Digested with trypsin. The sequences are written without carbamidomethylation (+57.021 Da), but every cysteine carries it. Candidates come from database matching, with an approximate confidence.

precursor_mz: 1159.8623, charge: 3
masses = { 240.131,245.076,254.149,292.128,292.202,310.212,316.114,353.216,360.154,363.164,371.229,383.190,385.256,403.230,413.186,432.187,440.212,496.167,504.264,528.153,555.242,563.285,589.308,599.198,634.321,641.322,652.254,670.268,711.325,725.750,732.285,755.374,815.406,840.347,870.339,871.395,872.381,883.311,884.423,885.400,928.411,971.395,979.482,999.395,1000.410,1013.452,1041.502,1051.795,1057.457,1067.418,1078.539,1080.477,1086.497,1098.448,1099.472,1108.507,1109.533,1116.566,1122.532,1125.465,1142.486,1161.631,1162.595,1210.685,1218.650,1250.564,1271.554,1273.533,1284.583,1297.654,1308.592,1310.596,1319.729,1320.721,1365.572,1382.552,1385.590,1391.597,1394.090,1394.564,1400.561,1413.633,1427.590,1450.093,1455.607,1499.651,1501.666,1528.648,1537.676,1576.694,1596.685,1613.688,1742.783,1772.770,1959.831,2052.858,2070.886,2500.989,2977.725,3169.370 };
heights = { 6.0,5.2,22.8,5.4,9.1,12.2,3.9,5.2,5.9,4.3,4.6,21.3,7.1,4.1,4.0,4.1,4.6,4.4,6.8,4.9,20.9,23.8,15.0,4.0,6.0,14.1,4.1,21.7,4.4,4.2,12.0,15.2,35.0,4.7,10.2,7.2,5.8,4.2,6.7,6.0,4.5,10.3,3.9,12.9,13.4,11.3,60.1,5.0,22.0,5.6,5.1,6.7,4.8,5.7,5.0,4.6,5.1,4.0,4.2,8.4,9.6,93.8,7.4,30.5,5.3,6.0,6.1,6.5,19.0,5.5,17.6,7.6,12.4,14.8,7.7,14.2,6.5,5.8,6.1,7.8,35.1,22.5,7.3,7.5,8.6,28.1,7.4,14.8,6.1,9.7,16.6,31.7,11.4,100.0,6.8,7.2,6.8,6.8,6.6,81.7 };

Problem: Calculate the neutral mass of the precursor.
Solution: With 1.00728 as the proton mass, (m/z − 1.00728) × 3 = 3476.565 Da.

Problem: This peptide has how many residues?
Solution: Residues: 31.

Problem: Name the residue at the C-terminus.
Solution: Lysine, K.

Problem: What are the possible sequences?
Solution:
1. VPLPGVEGDDEAEVEAEKNVEEEEENHDEIK 0.99

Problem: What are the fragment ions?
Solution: 254.149 is int. PGV, 292.202 is b3-H2O+, 310.212 is b3+, 316.114 is int. DEA, 371.229 is y3-H2O+, 383.190 is int. PGVE, 440.212 is int. PGVEG, 504.264 is y4+, 555.242 is int. PGVEGD, 641.322 is y5+, 755.374 is y6+, 871.395 is y14++, 884.423 is y7+, 979.482 is b10+, 1013.452 is y8+, 1108.507 is b11+, 1125.465 is y9-NH3+, 1142.486 is y9+, 1271.554 is y10+, 1308.592 is b13+, 1382.552 is y11-H2O+, 1400.561 is y11+, 1499.651 is y12+, 1596.685 is y13-NH3+, 1613.688 is y13+, 2070.886 is y17+

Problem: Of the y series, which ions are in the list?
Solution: y4, y5, y6, y7, y8, y9, y10, y11, y12, y13, y14 and y17.

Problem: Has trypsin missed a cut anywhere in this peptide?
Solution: After K18; 1 in total.